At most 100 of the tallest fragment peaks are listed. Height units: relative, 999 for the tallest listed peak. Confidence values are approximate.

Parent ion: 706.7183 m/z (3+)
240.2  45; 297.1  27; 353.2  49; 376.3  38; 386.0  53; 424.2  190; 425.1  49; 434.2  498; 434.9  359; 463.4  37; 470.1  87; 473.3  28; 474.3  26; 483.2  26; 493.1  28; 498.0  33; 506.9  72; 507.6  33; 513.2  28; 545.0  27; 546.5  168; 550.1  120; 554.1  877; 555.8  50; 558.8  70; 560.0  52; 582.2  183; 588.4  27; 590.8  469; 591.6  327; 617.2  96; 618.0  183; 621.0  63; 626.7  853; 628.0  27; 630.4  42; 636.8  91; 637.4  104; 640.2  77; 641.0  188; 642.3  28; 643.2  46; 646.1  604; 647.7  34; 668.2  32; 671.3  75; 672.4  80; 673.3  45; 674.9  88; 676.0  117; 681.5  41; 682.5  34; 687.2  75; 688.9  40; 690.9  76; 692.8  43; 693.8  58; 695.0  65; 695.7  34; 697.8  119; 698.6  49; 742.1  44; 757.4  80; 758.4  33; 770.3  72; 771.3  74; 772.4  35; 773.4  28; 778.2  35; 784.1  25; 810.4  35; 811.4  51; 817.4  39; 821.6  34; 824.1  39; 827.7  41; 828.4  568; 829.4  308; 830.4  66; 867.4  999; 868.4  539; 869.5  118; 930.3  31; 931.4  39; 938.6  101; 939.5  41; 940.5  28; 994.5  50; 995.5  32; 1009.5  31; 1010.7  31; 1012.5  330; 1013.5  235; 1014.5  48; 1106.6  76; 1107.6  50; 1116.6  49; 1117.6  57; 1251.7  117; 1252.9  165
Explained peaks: 473.3 -> y5, 770.3 -> y8, 867.4 -> y9, 434.2 -> y9²⁺, 938.6 -> y10, 470.1 -> y10²⁺, 1009.5 -> y11, 1106.6 -> y12, 554.1 -> y12²⁺, 646.1 -> y14²⁺, 681.5 -> y15²⁺, 513.2 -> b3, 642.3 -> b4, 757.4 -> b5, 828.4 -> b6, 1012.5 -> b8, 590.8 -> b10²⁺, 1251.7 -> b11, 626.7 -> b11²⁺, 674.9 -> b12²⁺, 636.8 -> y14-H2O²⁺, 424.2 -> b2-H2O, 810.4 -> b6-H2O, 617.2 -> b11-H2O²⁺, 582.2 -> b10-H2O²⁺ or b10-NH3²⁺, 425.1 -> b2-H2O iso1, 758.4 -> b5 iso1, 829.4 -> b6 iso1, 868.4 -> y9 iso1, 939.5 -> y10 iso1, 1013.5 -> b8 iso1, 1107.6 -> y12 iso1
Suggested sequence: (tmt)-LVAEDAPSPAAPPLSSGGPR
Estimated confidence: 99%
Mass error: +0.5 ppm
Intensity explained: 63%
Bonds covered: 10 of 19
Measured neutral mass: 2117.133 Da
Residues the ladder does not order: L1-A3, P7-S8, P13-S15, S16-R20

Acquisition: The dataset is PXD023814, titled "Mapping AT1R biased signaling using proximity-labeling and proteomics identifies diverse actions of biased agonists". Origin (species): Homo sapiens. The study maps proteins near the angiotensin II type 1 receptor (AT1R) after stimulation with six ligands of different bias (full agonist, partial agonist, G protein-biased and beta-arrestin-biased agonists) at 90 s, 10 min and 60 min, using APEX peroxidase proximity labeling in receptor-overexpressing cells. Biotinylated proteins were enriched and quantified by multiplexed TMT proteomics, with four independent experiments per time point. Sample conditions: material: cells (streptavidin-enriched proximity-labeled proteins); genotype: doxycycline-inducible AT1R-APEX overexpression; extract: biotin-streptavidin enrichment; method: TMT multiplexed labeling, Orbitrap. Proteins were subjected to digestion with trypsin. Tandem mass spectra were obtained by CID. The fragment scans are low resolution (about ±0.5 m/z).